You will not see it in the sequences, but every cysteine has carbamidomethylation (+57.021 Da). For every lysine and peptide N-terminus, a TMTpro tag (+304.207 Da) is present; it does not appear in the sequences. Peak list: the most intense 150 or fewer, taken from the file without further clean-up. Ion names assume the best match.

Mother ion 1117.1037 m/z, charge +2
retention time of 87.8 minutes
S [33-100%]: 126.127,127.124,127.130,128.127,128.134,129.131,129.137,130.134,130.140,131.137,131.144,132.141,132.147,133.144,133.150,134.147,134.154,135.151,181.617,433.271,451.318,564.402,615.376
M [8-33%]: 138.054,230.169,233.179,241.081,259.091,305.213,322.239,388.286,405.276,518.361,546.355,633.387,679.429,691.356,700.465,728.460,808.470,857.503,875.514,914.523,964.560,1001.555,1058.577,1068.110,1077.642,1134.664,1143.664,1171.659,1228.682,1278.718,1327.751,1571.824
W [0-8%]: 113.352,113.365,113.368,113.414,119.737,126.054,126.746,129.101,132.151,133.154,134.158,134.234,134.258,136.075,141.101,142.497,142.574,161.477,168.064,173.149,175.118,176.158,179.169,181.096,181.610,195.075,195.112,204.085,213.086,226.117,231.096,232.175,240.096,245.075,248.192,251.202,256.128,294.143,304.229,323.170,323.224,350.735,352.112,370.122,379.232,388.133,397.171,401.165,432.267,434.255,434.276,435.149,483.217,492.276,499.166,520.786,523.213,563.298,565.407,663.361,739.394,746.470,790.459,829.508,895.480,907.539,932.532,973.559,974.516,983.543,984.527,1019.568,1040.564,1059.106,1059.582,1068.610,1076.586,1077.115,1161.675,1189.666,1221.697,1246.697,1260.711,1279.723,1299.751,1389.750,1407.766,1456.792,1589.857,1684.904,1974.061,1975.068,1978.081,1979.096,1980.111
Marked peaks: 451.318 is y1 +K, 564.402 is y2 +L, 679.429 is y3 +D, 808.470 is y4 +E, 907.539 is y5 +V, 964.560 is y6 +G, 1077.642 is y7 +L, 1134.664 is y8 +G, 1221.697 is y9 +S, 1278.718 is y10 +G, 1407.766 is y11 +E, 433.271 is b1 +Q, 546.355 is b2 +L, 790.459 is y4-H2O, 1260.711 is y10-H2O, 1389.750 is y11-H2O, 1589.857 is y13-H3PO4, 615.376 is b3-H3PO4, 728.460 is b4-H3PO4, 857.503 is b5-H3PO4, 914.523 is b6-H3PO4, 1001.555 is b7-H3PO4, 1058.577 is b8-H3PO4, 1171.659 is b9-H3PO4, 1228.682 is b10-H3PO4, 1327.751 is b11-H3PO4, 1456.792 is b12-H3PO4, 1571.824 is b13-H3PO4, 1684.904 is b14-H3PO4, 405.276 is a1, 518.361 is a2, 1068.110 is p-H3PO4^2, 245.075 is int. ED, 401.165 is int. GVED, 523.213 is int. LS(ph)LE, 305.213 is tag ion, 126.127 is tag reporter, 127.124 is tag reporter, 127.130 is tag reporter, 128.127 is tag reporter, 128.134 is tag reporter, 129.131 is tag reporter, 129.137 is tag reporter, 130.134 is tag reporter, 130.140 is tag reporter, 131.137 is tag reporter, 131.144 is tag reporter, 132.141 is tag reporter, 132.147 is tag reporter, 132.151 is tag reporter, 133.144 is tag reporter, 133.150 is tag reporter, 133.154 is tag reporter, 134.147 is tag reporter, 134.154 is tag reporter, 134.158 is tag reporter, 135.151 is tag reporter, 434.276 is b1+i, 565.407 is y2+i, 1059.582 is b8-H3PO4+i, 1068.610 is p-H3PO4^2+i, 1279.723 is y10+i
Suggested sequence: QLS(ph)LEGSGLGVEDLK
Probability: 55%
Close rivals: QLSLEGS(ph)GLGVEDLK, 45%
The peaks do not settle the modification site.
Organism: Homo sapiens
Neutral mass: 2232.193 Da

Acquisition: In terms of species, the sample is from Homo sapiens. The study asks how inhibition of Aurora kinase B with barasertib changes protein phosphorylation in wild-type and Cdh1 mutant RPE1 cells. Conditions were multiplexed with TMT16 labelling, and phosphopeptides were enriched and analysed; both runs hold the pooled labelled mix. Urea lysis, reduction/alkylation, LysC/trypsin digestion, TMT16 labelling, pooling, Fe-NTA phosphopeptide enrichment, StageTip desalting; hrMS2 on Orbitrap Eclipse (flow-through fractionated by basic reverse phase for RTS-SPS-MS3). The sample: strain: RPE1; material: cells; tmt mix: wild type and Cdh1 mutant, barasertib and untreated. Cleaved with trypsin. Spectra were acquired by HCD fragmentation; the instrument was Orbitrap Eclipse.